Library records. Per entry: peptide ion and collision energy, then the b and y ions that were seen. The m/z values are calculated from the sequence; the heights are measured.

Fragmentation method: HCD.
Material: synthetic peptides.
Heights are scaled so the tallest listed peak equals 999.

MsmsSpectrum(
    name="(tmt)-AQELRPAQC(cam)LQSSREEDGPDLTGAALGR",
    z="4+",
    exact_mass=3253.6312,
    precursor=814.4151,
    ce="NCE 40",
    x=np.array([175.119,232.140,301.207,345.224,414.250,416.262,429.266,487.299,498.295,544.320,558.308,562.325,618.998,642.340,645.368,662.013,671.393,698.882,705.027,743.369,758.452,762.376,762.911,778.887,794.727,806.427,822.403,833.069,849.943,862.089,865.919,870.764,873.479,899.784,904.447,923.454,929.948,947.133,970.532,970.812,985.484,986.490,992.515,1027.553,1066.505,1114.550,1130.535,1142.580,1166.053,1214.580,1249.101,1271.623,1400.665]),
    h=np.array([290,80,130,50,200,70,160,70,20,250,480,70,70,160,290,30,130,100,100,829,669,100,170,30,20,90,30,460,60,20,50,40,120,140,20,130,50,70,160,40,50,80,30,999,70,70,40,130,30,190,30,60,40]),
    label=["y1","y2","b1","y3","b5++","y4","b2","y5","b7++","y6","b3","b8++","b14+++","b9++","y7","b15+++","b4","b10++","b16+++","b17+++","y8","b18+++","b11++","y15++","b19+++","b12++","y16++","b20+++","b13++","y24+++","y17++","b21+++","y9","y25+++","b22+++","b23+++","y18++","b24+++","y10","b25+++","y27+++","y19++","b15++","y11","y20++","b17++","y21++","y12","y22++","y23++","b20++","y13","y14"]
)

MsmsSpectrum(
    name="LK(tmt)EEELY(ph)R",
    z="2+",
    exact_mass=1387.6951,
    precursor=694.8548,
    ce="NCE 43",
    x=np.array([175.119,365.221,418.149,429.742,471.349,531.233,600.392,638.313,660.275,729.434,789.318,858.477,918.360,971.561]),
    h=np.array([999,60,130,40,350,330,290,160,180,310,140,539,90,150]),
    label=["y1","b4++","y2","b5++","b2","y3","b3","y7++","y4","b4","y5","b5","y6","b6"]
)

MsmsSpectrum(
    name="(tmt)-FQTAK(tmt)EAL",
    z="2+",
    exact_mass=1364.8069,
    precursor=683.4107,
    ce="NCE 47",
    x=np.array([132.102,203.139,332.182,377.239,505.297,517.824,582.345,606.345,617.863,677.382,689.440,760.477,861.524,989.583]),
    h=np.array([40,10,10,999,729,80,50,450,10,250,150,100,80,40]),
    label=["y1","y2","y3","b1","b2","b5++","b6++","b3","b7++","b4","y4","y5","y6","y7"]
)

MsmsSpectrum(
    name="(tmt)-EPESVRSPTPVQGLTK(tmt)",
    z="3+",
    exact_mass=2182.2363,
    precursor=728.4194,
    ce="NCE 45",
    x=np.array([359.213,376.276,456.266,464.258,477.323,486.308,507.775,585.308,590.407,606.825,647.429,655.351,672.340,704.885,706.925,756.459,768.915,771.409,775.488,797.425,799.975,864.496,874.556,904.491,913.023,927.510,971.609,1072.656,1169.709,1212.642,1256.741,1593.843]),
    h=np.array([999,549,80,160,460,10,40,300,110,50,450,60,410,30,10,10,40,200,200,70,20,20,70,30,100,40,220,20,60,30,20,20]),
    label=["b1","y1","b2","b6++","y2","y7++","b7++","b3","y3","b9++","y4","b10++","b4","b11++","y11++","y12++","b12++","b5","y5","b13++","y13++","y14++","y6","b15++","y15++","b6","y7","y8","y9","b9","y10","b13"]
)

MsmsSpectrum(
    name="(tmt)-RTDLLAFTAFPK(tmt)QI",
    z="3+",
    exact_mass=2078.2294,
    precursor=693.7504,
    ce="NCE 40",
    x=np.array([260.160,301.677,357.739,358.219,414.761,431.273,450.279,487.319,523.813,574.337,602.346,609.856,617.418,683.390,714.471,828.514,861.540,899.551,932.577,1033.624,1046.620,1147.667,1218.704,1365.773]),
    h=np.array([20,659,90,160,350,30,599,10,390,370,160,170,180,20,999,110,180,200,80,50,60,40,60,10]),
    label=["y2","b3++","y4++","b4++","b5++","y5++","b6++","b2","b7++","b8++","b3","b9++","y3","b10++","y4","b5","y5","b6","y6","y7","b7","b8","b9","b10"]
)

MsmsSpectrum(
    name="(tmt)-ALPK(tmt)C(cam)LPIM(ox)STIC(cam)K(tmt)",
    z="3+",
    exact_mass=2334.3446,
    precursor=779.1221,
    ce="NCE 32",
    x=np.array([301.207,376.276,414.291,514.820,536.306,571.362,649.390,676.430,749.948,750.438,837.470,961.538,1141.717,1194.642]),
    h=np.array([125,125,250,250,250,999,125,375,125,250,250,250,125,250]),
    label=["b1","y1","b2","b5++","y2","b6++","y3","b8++","b9++","y4","y5","y12++","b6","y8"]
)

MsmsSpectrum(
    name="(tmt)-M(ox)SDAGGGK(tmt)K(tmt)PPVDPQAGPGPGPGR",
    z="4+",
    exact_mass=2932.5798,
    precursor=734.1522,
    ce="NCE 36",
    x=np.array([175.119,242.137,319.174,329.193,483.267,495.759,512.632,540.289,579.265,610.357,637.342,648.699,694.363,699.860,723.736,747.415,765.400,766.422,768.445,785.781,817.780,824.124,853.134,878.489,893.459,972.545,990.512,1105.538,1279.198,1301.660,1398.712]),
    h=np.array([20,10,40,10,40,40,30,30,40,40,80,709,120,20,30,30,110,60,30,70,10,40,30,10,40,50,999,40,10,10,30]),
    label=["y1","y5++","y7++","y3","y5","y11++","b9+++","y6","b3","b12+++","y7","b13+++","y8","y15++","b15+++","b16+++","y9","b17+++","b9++","y21+++","b19+++","y22+++","y23+++","y16++","y10","b13++","y11","y12","y23++","y14","y15"]
)

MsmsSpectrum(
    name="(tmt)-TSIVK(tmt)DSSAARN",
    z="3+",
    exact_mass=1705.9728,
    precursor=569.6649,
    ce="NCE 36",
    x=np.array([133.061,331.218,418.250,494.334,518.268,531.334,539.296,551.847,588.830,595.363,605.300,630.402,638.879,645.372,674.398,688.888,709.916]),
    h=np.array([100,140,130,220,70,450,90,999,120,170,679,210,480,60,549,280,569]),
    label=["y1","b1","b2","b5++","y5","b3","y8++","b6++","y9++","b7++","y6","b4","b8++","y10++","b9++","y11++","b10++"]
)

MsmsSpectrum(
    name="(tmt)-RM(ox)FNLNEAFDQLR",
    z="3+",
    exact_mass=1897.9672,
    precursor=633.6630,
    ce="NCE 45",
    x=np.array([175.119,193.639,288.203,386.271,397.713,416.262,511.276,531.289,575.797,611.316,678.357,749.394,878.437,907.502,992.480,1105.564,1219.607,1366.675]),
    h=np.array([989,250,170,100,40,999,60,280,90,20,350,410,190,30,200,70,30,40]),
    label=["y1","b1++","y2","b1","b4++","y3","b6++","y4","b7++","b8++","y5","y6","y7","b5","y8","y9","y10","y11"]
)

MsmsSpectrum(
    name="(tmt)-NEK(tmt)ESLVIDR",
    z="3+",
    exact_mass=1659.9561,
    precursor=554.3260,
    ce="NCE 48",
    x=np.array([175.119,290.146,344.213,403.230,415.760,473.256,480.282,502.298,523.798,580.340,615.382,629.874,702.414,743.930,831.457,959.556]),
    h=np.array([999,70,140,50,70,120,220,70,300,100,40,20,90,20,30,20]),
    label=["y1","y2","b1","y3","b3++","b2","b4++","y4","b5++","b6++","y5","b7++","y6","b9++","y7","b4"]
)

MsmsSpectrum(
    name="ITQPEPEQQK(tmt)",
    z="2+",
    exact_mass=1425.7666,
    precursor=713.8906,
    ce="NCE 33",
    x=np.array([343.198,376.276,429.748,494.269,504.334,542.795,569.293,606.825,632.393,761.435,858.488,987.531,1084.584]),
    h=np.array([60,230,999,30,220,709,40,90,160,60,929,50,699]),
    label=["b3","y1","y5++","y6++","y2","y7++","b5","y8++","y3","y4","y5","y6","y7"]
)

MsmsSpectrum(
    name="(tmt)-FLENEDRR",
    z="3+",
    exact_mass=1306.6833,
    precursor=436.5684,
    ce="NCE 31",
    x=np.array([166.114,175.119,223.627,288.148,331.220,345.170,377.239,409.691,446.247,466.233,490.323,567.293,575.290,619.365,689.333,733.408,862.451,977.478]),
    h=np.array([999,220,410,30,110,340,380,20,20,90,410,110,110,290,10,90,90,210]),
    label=["y2++","y1","y3++","y4++","y2","y5++","b1","y6++","y3","y7++","b2","b7++","y4","b3","y5","b4","b5","b6"]
)

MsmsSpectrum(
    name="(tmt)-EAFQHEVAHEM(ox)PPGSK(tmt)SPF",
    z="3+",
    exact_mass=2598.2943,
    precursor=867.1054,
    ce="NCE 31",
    x=np.array([263.139,359.213,421.722,430.250,474.771,486.243,523.298,535.777,571.296,577.318,596.815,639.825,661.337,704.346,705.377,707.429,729.866,765.385,777.864,814.919,826.390,842.436,851.482,879.440,947.970,948.535,971.478,1045.588,1070.547,1085.533,1121.052,1141.584,1192.623,1278.643,1321.666,1407.685,1458.725,1554.721]),
    h=np.array([30,40,40,30,50,200,390,180,230,40,30,320,40,789,110,30,210,70,849,90,90,70,50,30,30,220,170,999,210,20,30,280,170,20,100,50,50,30]),
    label=["y2","b1","b5++","b2","y7++","b6++","y8++","b7++","b8++","b3","y9++","b9++","y10++","b10++","b4","y4","y11++","y12++","b11++","y13++","b12++","b5","y6","y14++","y15++","y7","b6","y8","b7","y17++","y18++","b8","y9","b9","y10","b10","y11","b11"]
)

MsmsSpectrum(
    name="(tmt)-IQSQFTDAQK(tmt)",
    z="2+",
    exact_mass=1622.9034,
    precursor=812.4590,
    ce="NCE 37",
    x=np.array([343.254,376.276,471.313,504.334,558.345,575.371,686.403,690.398,791.446,833.472,934.520,938.514,1049.547,1066.573,1120.584,1153.605,1248.642,1281.664]),
    h=np.array([649,490,480,220,240,999,340,200,240,190,110,210,659,80,150,250,120,210]),
    label=["b1","y1","b2","y2","b3","y3","b4","y4","y5","b5","b6","y6","b7","y7","b8","y8","b9","y9"]
)